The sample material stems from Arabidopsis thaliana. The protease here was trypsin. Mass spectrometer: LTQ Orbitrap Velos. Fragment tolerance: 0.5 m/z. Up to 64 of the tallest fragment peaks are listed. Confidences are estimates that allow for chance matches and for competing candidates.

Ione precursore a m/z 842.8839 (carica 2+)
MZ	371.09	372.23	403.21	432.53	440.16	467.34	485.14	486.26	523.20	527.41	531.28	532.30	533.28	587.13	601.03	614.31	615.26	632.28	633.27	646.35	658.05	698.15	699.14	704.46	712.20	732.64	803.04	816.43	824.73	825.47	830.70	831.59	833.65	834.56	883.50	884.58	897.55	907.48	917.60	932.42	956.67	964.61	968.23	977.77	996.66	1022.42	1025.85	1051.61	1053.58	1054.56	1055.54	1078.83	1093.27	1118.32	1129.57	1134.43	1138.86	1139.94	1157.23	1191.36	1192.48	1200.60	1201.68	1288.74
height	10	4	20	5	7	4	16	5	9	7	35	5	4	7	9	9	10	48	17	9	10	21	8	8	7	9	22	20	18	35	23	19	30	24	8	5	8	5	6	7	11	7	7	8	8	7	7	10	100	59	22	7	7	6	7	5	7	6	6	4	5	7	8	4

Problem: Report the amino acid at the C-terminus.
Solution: Arginine, symbol R.

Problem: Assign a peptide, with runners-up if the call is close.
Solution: [Gln->pyro-Glu]-QMQNFPFYDKPMR
Match probability: 0.99
Also possible: -

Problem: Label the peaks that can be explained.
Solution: y(3) (403.21) | y(4) (531.28) | y(5) (646.35) | y(8) (1053.58) | y(8)²⁺ (527.41) | y(9) (1200.60) | y(9)²⁺ (601.03) | y(10)²⁺ (658.05) | b(3) (371.09) | b(4) (485.14) | b(5) (632.28) | b(5)-H2O (614.31) | b(5)-NH3 (615.26) | b(6)-NH3 (712.20) | b(8)-NH3 (1022.42) | p-H2O²⁺ (833.65) | b(4) isotope (486.26) | y(4) isotope (532.30) | b(5) isotope (633.27) | y(8) isotope (1054.56)

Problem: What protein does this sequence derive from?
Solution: U2 small nuclear ribonucleoprotein B'' (U2B'', O22922), residues 71 to 83; number of other genes with the same peptide: 7.

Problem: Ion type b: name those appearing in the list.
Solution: b3, b4 and b5.

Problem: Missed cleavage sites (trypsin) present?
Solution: There are none.